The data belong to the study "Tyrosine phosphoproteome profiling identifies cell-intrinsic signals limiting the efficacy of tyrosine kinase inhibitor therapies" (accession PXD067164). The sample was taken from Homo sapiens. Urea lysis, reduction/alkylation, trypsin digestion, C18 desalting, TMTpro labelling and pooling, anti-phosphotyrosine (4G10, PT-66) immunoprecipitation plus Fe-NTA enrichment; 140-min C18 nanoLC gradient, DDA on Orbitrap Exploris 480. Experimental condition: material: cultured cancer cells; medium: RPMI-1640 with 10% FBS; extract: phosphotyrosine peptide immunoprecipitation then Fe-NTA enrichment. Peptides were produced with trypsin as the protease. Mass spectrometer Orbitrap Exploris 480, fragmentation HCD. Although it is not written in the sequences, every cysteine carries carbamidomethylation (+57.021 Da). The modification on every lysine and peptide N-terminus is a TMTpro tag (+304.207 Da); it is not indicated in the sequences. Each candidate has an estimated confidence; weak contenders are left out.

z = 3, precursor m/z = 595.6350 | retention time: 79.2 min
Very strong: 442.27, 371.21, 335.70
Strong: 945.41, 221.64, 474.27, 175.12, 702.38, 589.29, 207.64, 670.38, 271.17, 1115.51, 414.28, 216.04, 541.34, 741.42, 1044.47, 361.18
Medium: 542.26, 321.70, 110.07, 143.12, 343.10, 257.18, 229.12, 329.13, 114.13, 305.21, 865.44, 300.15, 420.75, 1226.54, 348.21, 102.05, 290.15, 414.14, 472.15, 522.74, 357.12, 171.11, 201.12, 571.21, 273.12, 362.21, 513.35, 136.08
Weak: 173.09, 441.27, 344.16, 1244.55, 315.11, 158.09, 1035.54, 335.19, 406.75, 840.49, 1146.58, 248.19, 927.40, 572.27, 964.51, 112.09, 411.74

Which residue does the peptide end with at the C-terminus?
It is arginine (R).

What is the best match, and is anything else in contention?
HVEAVY(+79.97)IDIADR
Posterior probability: 99%

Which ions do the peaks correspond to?
442.27	b1+
371.21	b4++
335.70	b3++
945.41	y7+
221.64	b1++
474.27	y4+
175.12	y1+
702.38	y6+
589.29	y5+
670.38	b3+
271.17	b2++
1115.51	y9+
414.28	a1+
216.04	immonium Y(ph)
541.34	b2+
741.42	b4+
1044.47	y8+
361.18	y3+
542.26	b6++
110.07	immonium H
143.12	internal AV-CO
343.10	internal VY(+79.97)
229.12	internal VE
329.13	internal Y(+79.97)I-CO
305.21	tag ion
300.15	internal VEA
420.75	b5++
1226.54	y10-H2O+
102.05	immonium E
290.15	y2+
414.14	internal AVY(+79.97)
472.15	internal Y(+79.97)ID
522.74	y8++
357.12	internal Y(+79.97)I
171.11	internal AV
201.12	internal VE-CO
571.21	internal VY(+79.97)ID
273.12	y2-NH3+
362.21	b4-H2O++
513.35	a2+
136.08	immonium Y
344.16	y3-NH3+
1244.55	y10+
315.11	internal VY(+79.97)-CO
158.09	y1-NH3+
840.49	b5+
927.40	y7-H2O+
572.27	y5-NH3+
112.09	immonium R-NH3
411.74	b5-H2O++